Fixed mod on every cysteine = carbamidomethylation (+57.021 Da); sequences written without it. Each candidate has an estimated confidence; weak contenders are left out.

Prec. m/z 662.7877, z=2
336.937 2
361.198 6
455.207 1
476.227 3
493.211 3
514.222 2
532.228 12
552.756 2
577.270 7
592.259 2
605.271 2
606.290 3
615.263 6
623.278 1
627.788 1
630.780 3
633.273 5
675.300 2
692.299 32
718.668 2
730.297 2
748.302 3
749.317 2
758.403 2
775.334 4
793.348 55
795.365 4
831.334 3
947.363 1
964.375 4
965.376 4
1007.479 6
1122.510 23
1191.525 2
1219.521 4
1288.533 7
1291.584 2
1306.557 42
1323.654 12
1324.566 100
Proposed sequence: DSDK[hydroxyisobutyryl]TDTDWR
Match confidence: 90%
Alternative assignments: none close
Chemical formula: C54H81N15O24; Share of listed intensity explained: 75%; Bond coverage: 8 of 9; Protein match: Eukaryotic translation initiation factor 4B (Eif4b, Q8BGD9); Protein positions: 191-200; Residues the ladder does not order: W9-R10
Peaks accounted for:
1324.566  precursor
793.348  y6
692.299  y5
1122.510  y8
532.228  b4
577.270  y4
1007.479  y7
615.263  b5-H2O
361.198  y2
633.273  b5
965.376  b8 M+1
964.375  b8
775.334  y6-H2O
476.227  y3
748.302  b6
831.334  b7-H2O
605.271  y9++
1191.525  y9-H2O
552.756  y8-H2O++
730.297  b6-H2O
514.222  b4-H2O
947.363  b8-NH3

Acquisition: The sample comes from Mus musculus. Kidney tissue ground in liquid nitrogen and lysed in 8 M urea with deacetylase inhibitors (NAM, TSA). Proteins reduced with DTT, alkylated with iodoacetamide and digested with trypsin. Lactyl-lysine peptides enriched, analysed by LC-MS/MS on a timsTOF Pro. The sample: material: kidney. Enzyme: trypsin. Measurements were performed with timsTOF Pro as the instrument. Multiply charged fragments may be listed at their singly charged m/z, since the data were charge-deconvoluted.